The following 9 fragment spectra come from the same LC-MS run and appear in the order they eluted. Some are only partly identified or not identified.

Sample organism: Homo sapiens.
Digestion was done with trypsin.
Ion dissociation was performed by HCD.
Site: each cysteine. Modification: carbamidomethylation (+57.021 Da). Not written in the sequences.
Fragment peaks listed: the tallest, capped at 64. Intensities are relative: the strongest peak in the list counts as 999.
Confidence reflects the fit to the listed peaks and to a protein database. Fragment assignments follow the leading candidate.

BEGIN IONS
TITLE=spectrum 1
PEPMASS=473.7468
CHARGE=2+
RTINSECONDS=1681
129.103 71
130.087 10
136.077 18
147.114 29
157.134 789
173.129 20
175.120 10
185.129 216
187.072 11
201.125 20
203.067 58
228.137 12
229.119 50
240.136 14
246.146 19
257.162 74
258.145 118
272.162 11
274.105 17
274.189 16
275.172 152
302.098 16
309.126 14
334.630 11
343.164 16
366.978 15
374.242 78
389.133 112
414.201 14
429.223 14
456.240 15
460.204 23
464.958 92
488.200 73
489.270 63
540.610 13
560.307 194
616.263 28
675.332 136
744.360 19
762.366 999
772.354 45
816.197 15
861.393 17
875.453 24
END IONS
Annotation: y1-H2O = 129.103, y1-NH3 = 130.087, y1 = 147.114, a2 = 157.134, internal LS-CO = 173.129, b2 = 185.129, internal DA = 187.072, internal LS = 201.125, internal SD = 203.067, internal VQ = 228.137, y2-H2O = 257.162, y2-NH3 = 258.145, b3 = 272.162, internal SDA = 274.105, y2 = 275.172, internal DAD = 302.098, internal DVQ = 343.164, y3 = 374.242, internal SDAD = 389.133, internal ADVQ = 414.201, y8-H2O^2 = 429.223, y4 = 489.270, y5 = 560.307, y6 = 675.332, y7-H2O = 744.360, y7 = 762.366, y8 = 875.453
Rank 1: ALSDADVQK [0.99]
Theoretical neutral mass: 945.4767 Da | Intensity explained: 87% | Backbone bonds with an ion: 8 of 8 | Stretches of unproven order: none

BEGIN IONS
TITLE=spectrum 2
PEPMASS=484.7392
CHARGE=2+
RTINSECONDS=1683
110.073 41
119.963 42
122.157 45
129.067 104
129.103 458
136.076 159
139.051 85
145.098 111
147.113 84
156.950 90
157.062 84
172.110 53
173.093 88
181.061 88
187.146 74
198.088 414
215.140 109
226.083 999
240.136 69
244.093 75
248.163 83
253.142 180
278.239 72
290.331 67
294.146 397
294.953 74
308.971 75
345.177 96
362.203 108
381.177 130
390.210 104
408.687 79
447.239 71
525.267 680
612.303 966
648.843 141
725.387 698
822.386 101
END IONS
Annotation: y1-H2O = 129.103, imm Y = 136.076, y1 = 147.113, b2-H2O = 226.083, b2 = 244.093, y2 = 248.163, y3-NH3 = 345.177, y3 = 362.203, y4 = 525.267, y5 = 612.303, y6 = 725.387, y7-NH3 = 822.386
Rank 1: [Acetyl]-SNLSYNTK [0.99]
Theoretical neutral mass: 967.4611 Da | Intensity explained: 61% | Backbone bonds with an ion: 6 of 7 | Stretches of unproven order: S1-N2

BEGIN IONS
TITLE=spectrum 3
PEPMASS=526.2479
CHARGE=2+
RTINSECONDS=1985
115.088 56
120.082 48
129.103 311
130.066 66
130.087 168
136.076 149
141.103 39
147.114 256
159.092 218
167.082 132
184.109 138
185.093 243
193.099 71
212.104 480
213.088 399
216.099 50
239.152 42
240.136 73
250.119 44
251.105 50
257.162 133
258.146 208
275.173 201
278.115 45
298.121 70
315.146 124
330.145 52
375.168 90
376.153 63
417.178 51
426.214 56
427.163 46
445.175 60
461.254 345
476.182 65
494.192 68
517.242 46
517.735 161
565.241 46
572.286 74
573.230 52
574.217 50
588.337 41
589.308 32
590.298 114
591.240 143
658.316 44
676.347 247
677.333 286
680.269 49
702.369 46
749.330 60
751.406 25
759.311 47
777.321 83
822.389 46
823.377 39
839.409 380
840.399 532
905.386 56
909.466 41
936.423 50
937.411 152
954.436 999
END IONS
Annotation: y1-H2O = 129.103, y1-NH3 = 130.087, imm Y = 136.076, y1 = 147.114, imm W = 159.092, a2 = 185.093, b2 = 213.088, internal SQ = 216.099, internal YS = 251.105, y2-H2O = 257.162, y2-NH3 = 258.146, y2 = 275.173, internal QW = 315.146, b3 = 376.153, b4-H2O = 445.175, y3 = 461.254, internal N[Deamidated]YSQ = 494.192, precursor-H2O^2 = 517.242, precursor-NH3^2 = 517.735, internal YSQW = 565.241, y4-NH3 = 572.286, b5-H2O = 573.230, b5-NH3 = 574.217, y4 = 589.308, b5 = 591.240, y5 = 676.347, a6 = 749.330, b6-H2O = 759.311, b6 = 777.321, y6-NH3 = 822.389, y6 = 839.409, b7 = 905.386, y7-H2O = 936.423, y7-NH3 = 937.411, y7 = 954.436
Rank 1: PN[Deamidated]YSQWQK [0.55]; PNYSQ[Deamidated]WQK [0.45]

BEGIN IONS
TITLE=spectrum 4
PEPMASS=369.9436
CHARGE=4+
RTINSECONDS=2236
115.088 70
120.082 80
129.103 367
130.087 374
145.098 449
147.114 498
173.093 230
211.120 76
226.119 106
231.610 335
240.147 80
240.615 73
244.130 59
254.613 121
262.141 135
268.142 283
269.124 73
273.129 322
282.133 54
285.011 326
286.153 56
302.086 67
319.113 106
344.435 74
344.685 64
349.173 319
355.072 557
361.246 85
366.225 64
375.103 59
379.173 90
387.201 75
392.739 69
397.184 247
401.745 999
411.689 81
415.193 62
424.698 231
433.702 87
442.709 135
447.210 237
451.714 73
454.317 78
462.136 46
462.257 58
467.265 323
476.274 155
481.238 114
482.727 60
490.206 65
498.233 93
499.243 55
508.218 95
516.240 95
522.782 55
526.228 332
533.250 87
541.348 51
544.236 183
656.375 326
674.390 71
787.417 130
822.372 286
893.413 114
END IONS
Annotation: y1-H2O = 129.103, y1-NH3 = 130.087, y1 = 147.114, y2-H2O = 244.130, y2 = 262.141, b2-H2O = 268.142, b2-NH3 = 269.124, b2 = 286.153, y3 = 349.173, y6^2 = 366.225, a3 = 387.201, y7-H2O^2 = 392.739, b3-H2O = 397.184, y7^2 = 401.745, b3 = 415.193, b7-H2O^2 = 442.709, b7^2 = 451.714, internal ARLL = 454.317, y4 = 462.257, y8^2 = 467.265, a4 = 516.240, y9-H2O^2 = 522.782, b4-H2O = 526.228, b4 = 544.236
Rank 1: EREEMARLLSDK [0.99]
Theoretical neutral mass: 1475.7402 Da | Intensity explained: 46% | Backbone bonds with an ion: 10 of 11 | Stretches of unproven order: E1-R2

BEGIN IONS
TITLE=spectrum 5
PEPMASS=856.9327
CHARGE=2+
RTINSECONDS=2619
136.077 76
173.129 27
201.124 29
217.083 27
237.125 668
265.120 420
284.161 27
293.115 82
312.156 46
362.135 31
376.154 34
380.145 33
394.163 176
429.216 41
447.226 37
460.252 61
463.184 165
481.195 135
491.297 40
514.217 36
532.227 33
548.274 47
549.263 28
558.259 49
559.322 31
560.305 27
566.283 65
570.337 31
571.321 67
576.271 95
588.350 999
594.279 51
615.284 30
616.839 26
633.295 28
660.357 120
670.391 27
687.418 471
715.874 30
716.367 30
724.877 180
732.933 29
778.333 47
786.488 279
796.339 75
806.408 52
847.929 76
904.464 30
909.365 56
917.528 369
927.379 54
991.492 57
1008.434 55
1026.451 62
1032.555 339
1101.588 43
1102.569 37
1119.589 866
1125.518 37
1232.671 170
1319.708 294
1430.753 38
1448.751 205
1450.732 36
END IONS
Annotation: imm Y = 136.077, internal SL-CO = 173.129, internal SL = 201.124, internal ES = 217.083, a2 = 237.125, b2 = 265.120, internal YE = 293.115, internal YES-H2O = 362.135, b3-H2O = 376.154, internal YES = 380.145, b3 = 394.163, b4-H2O = 463.184, b4 = 481.195, y4 = 491.297, a5 = 566.283, y5-H2O = 570.337, y5-NH3 = 571.321, b5-H2O = 576.271, y5 = 588.350, b5 = 594.279, y11^2 = 616.839, y12^2 = 660.357, y6-NH3 = 670.391, y6 = 687.418, y13-H2O^2 = 715.874, y13-NH3^2 = 716.367, y13^2 = 724.877, b7-H2O = 778.333, y7 = 786.488, b7 = 796.339, y14^2 = 806.408, precursor-H2O^2 = 847.929, b8-H2O = 909.365, y8 = 917.528, b8 = 927.379, b9-H2O = 1008.434, b9 = 1026.451, y9 = 1032.555, y10-H2O = 1101.588, y10-NH3 = 1102.569, y10 = 1119.589, b10 = 1125.518, y11 = 1232.671, y12 = 1319.708, y13 = 1448.751
Rank 1: TYESLSDMVVPRSTK [0.99]
Theoretical neutral mass: 1711.8451 Da | Intensity explained: 91% | Backbone bonds with an ion: 11 of 14 | Stretches of unproven order: R12-K15

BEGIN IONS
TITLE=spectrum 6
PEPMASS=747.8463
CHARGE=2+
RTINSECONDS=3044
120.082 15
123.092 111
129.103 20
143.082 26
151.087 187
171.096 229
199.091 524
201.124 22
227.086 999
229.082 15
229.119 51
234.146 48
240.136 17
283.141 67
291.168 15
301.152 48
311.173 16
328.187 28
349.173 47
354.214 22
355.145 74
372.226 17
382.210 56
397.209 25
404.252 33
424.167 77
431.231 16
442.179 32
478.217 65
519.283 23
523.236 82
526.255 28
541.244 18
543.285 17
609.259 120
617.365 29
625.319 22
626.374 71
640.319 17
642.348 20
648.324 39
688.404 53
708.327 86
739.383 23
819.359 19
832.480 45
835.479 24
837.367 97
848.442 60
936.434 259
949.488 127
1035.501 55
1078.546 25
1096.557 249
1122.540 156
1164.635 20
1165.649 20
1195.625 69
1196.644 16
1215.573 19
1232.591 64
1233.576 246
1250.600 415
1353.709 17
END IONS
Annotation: y1-H2O = 129.103, internal VE-CO = 201.124, b2-H2O = 227.086, internal VE = 229.119, y2 = 234.146, internal VVE = 328.187, y3 = 349.173, b3-H2O = 355.145, b4-H2O = 442.179, y4 = 478.217, b5-H2O = 541.244, y5 = 609.259, b6-H2O = 640.319, y6 = 708.327, y7-H2O = 819.359, y7 = 837.367, y8 = 936.434, y9 = 1035.501, y10 = 1122.540, y11-H2O = 1232.591, y11-NH3 = 1233.576, y11 = 1250.600
Rank 1: [Acetyl]-MAQSVVEVMEDSK [0.99]
Theoretical neutral mass: 1493.6742 Da | Intensity explained: 53% | Backbone bonds with an ion: 10 of 12 | Stretches of unproven order: M1-A2, S12-K13

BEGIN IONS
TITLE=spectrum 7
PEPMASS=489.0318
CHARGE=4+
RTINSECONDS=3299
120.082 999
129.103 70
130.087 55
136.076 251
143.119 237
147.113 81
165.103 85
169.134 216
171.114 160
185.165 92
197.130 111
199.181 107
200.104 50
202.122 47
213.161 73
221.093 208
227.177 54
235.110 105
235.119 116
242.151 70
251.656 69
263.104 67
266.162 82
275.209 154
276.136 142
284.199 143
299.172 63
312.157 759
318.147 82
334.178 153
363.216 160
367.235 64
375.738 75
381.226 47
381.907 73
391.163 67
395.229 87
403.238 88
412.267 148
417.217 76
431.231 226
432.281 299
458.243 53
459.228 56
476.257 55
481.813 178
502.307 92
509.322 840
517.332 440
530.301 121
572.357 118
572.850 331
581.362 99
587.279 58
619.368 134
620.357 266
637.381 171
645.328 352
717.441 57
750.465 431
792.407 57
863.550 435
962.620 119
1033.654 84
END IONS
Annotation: imm F = 120.082, y1-H2O = 129.103, y1-NH3 = 130.087, imm Y = 136.076, internal GL-CO = 143.119, y1 = 147.113, internal PV-CO = 169.134, internal GL = 171.114, internal VL-CO = 185.165, internal PV = 197.130, internal LL-CO = 199.181, internal QA = 200.104, internal VL = 213.161, b2 = 221.093, internal LL = 227.177, internal N[Deamidated]F-CO = 235.110, internal PH = 235.119, internal LQ = 242.151, internal N[Deamidated]F = 263.104, internal HK = 266.162, y2 = 275.209, internal FQ = 276.136, internal AVL = 284.199, internal QAV = 299.172, internal PVN[Deamidated] = 312.157, b3 = 334.178, internal PHK = 363.216, internal GLPV = 367.235, y6^2 = 375.738, internal N[Deamidated]FQ = 391.163, a4 = 403.238, y3 = 412.267, b4 = 431.231, y7^2 = 432.281, internal PVN[Deamidated]F = 459.228, y8^2 = 481.813, a5 = 502.307, y4 = 509.322, y9^2 = 517.332, b5 = 530.301, y10-NH3^2 = 572.850, y10^2 = 581.362, y5-NH3 = 620.357, y5 = 637.381, b6 = 645.328, y6 = 750.465, y7 = 863.550, y8 = 962.620, y9 = 1033.654
Rank 1: YGLPVN[Deamidated]FQAVLLQPHKK [0.95]
Theoretical neutral mass: 1952.0884 Da | Intensity explained: 90% | Backbone bonds with an ion: 15 of 16 | Stretches of unproven order: Y1-G2

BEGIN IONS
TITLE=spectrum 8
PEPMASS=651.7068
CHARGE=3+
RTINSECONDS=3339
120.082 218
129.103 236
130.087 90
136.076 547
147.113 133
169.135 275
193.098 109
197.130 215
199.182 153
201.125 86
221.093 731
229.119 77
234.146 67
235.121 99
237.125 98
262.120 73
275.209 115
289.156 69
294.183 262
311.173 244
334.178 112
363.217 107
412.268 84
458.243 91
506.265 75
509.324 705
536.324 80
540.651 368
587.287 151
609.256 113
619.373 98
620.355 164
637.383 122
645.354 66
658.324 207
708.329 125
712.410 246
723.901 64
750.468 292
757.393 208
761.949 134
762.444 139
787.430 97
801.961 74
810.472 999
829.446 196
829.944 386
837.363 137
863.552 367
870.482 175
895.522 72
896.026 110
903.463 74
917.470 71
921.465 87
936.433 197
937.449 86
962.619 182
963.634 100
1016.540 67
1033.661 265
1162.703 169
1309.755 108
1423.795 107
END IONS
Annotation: imm F = 120.082, y1-H2O = 129.103, y1-NH3 = 130.087, imm Y = 136.076, y1 = 147.113, internal PV-CO = 169.135, a2 = 193.098, internal PV = 197.130, b2 = 221.093, internal PH = 235.121, internal NF = 262.120, y2 = 275.209, internal PVN = 311.173, b3 = 334.178, internal PHK = 363.217, y3 = 412.268, internal PVNF = 458.243, y4 = 509.324, y14^3 = 540.651, internal PVNFQ[Deamidated] = 587.287, y5-NH3 = 620.355, y5 = 637.383, internal PVNFQ[Deamidated]A = 658.324, y12^2 = 712.410, y6 = 750.468, y13^2 = 761.949, y13^2 13C = 762.444, y14-NH3^2 = 801.961, y14^2 = 810.472, y7 = 863.552, y16^2 = 895.522, y16^2 13C = 896.026, y8 = 962.619, y9 = 1033.661, y10 = 1162.703, y11 = 1309.755
Rank 1: YGLPVNFQ[Deamidated]AVLLQPHKK [0.95]
Theoretical neutral mass: 1952.0884 Da | Intensity explained: 71% | Backbone bonds with an ion: 16 of 16 | Stretches of unproven order: none

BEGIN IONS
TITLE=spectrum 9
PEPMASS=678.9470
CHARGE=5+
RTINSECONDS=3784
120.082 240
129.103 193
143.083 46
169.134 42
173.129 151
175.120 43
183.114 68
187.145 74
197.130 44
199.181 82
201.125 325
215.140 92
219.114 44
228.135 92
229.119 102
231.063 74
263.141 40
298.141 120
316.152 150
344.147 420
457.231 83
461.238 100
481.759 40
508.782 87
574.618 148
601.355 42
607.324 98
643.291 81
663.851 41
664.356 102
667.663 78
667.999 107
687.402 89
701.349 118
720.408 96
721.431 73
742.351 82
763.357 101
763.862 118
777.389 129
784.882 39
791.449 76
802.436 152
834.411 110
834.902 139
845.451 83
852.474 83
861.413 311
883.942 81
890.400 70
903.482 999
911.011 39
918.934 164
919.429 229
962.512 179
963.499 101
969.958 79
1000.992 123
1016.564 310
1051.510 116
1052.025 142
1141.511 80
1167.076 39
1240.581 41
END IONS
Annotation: imm F = 120.082, y1-H2O = 129.103, b2 = 228.135, b9^2 = 481.759, b5 = 607.324, y16^3 = 667.663, y16^3 13C = 667.999, y17^3 = 701.349, b6 = 720.408, y19^3 = 777.389, b7 = 791.449, y13^2 = 834.411, y7 = 852.474, y14^2 = 883.942, b9 = 962.512, y16^2 = 1000.992, y17^2 = 1051.510
Rank 1: VQEHLLANGVDLTSFVTHFEWDM[Oxidation]AKYPVK [0.90]
Theoretical neutral mass: 3389.6754 Da | Intensity explained: 24% | Backbone bonds with an ion: 11 of 28 | Stretches of unproven order: V1-Q2, E3-L5, N8-G9, D11-L12, S14-F15, T17-D22, M23-K29